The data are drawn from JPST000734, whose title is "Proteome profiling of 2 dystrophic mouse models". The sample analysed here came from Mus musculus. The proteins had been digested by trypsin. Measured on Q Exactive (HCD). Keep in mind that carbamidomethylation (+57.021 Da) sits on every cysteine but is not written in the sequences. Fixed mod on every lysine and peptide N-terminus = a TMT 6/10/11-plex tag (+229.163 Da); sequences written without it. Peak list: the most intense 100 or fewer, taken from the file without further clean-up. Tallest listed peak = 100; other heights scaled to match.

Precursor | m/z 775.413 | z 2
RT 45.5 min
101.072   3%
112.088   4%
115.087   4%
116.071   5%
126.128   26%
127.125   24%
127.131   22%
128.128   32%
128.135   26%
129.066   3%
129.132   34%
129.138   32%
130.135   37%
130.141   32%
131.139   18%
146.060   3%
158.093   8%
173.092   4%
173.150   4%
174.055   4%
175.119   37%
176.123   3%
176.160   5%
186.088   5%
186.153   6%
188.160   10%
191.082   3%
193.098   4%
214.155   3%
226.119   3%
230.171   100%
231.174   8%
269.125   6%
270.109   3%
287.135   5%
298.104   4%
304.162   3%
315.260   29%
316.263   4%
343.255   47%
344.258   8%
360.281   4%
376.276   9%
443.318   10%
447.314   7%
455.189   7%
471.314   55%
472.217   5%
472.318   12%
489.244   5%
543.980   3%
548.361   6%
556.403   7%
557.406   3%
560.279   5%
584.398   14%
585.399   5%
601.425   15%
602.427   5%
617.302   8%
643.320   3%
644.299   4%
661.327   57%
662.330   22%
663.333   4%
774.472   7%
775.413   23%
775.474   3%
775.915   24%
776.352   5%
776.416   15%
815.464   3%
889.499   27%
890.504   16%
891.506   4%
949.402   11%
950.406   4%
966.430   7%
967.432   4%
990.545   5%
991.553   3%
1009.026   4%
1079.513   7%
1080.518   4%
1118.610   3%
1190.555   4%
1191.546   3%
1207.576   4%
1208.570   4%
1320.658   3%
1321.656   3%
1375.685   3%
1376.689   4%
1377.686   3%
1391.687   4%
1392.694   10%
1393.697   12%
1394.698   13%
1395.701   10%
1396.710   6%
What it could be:
#1 LQLW[Trp->Kynurenin]DTAGQER (prob. 60%)
#2 LQIW[Trp->Kynurenin]DTAGQER (prob. 25%)
Mass alone cannot separate the I and L versions.
Fragment assignments for the leading candidate: 101.07 -> Imm-Q, 112.09 -> Imm-R-NH3, 126.13 -> reporter, 127.13 -> reporter, 127.13 -> reporter, 128.13 -> reporter, 128.14 -> reporter, 129.07 -> int. AG, 129.13 -> reporter, 129.14 -> reporter, 130.14 -> reporter, 130.14 -> reporter, 131.14 -> reporter, 158.09 -> y1-NH3, 173.09 -> int. TA, 175.12 -> y1, 176.12 -> y1 M+1, 186.09 -> int. GQ, 230.17 -> intact tag, 231.17 -> intact tag M+1, 287.14 -> y2-NH3, 304.16 -> y2, 315.26 -> a1, 316.26 -> a1 M+1, 343.26 -> b1, 344.26 -> b1 M+1, 443.32 -> a2, 471.31 -> b2, 472.22 -> y4-NH3, 472.32 -> b2 M+1, 489.24 -> y4, 556.40 -> a3, 557.41 -> a3 M+1, 560.28 -> y5, 584.40 -> b3, 585.40 -> b3 M+1, 643.32 -> y6-H2O, 644.30 -> y6-NH3, 661.33 -> y6, 662.33 -> y6 M+1, 663.33 -> y6 M+2, 775.41 -> precursor 2+, 775.92 -> precursor 2+ M+1, 776.42 -> precursor 2+ M+2, 889.50 -> b5, 890.50 -> b5 M+1, 891.51 -> b5 M+2, 949.40 -> y8-NH3, 950.41 -> y8-NH3 M+1, 966.43 -> y8, 967.43 -> y8 M+1, 990.55 -> b6, 991.55 -> b6 M+1, 1079.51 -> y9, 1080.52 -> y9 M+1, 1118.61 -> b8, 1190.56 -> y10-NH3, 1207.58 -> y10, 1208.57 -> y10 M+1